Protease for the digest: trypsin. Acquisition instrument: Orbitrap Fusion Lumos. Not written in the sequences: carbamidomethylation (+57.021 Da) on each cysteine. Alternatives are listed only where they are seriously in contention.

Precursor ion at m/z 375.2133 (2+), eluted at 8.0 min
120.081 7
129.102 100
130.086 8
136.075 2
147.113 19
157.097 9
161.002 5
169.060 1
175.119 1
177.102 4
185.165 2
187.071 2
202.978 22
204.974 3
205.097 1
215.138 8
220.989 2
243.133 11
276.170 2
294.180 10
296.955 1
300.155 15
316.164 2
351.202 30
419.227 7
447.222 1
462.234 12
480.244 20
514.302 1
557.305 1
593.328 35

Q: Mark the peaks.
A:
147.113: y1 +K
294.180: y2 +F
351.202: y3 +G
480.244: y4 +E
593.328: y5 +L
157.097: b2 +GV
130.086: y1-NH3
276.170: y2-H2O
462.234: y4-H2O
129.102: a2
169.060: internal EG-H2O
177.102: internal GF-CO
187.071: internal EG
205.097: internal GF
215.138: internal LE-CO
243.133: internal LE
300.155: internal LEG
447.222: internal LEGF
120.081: F immonium

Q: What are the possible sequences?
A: GVLEGFK
Confidence: 99%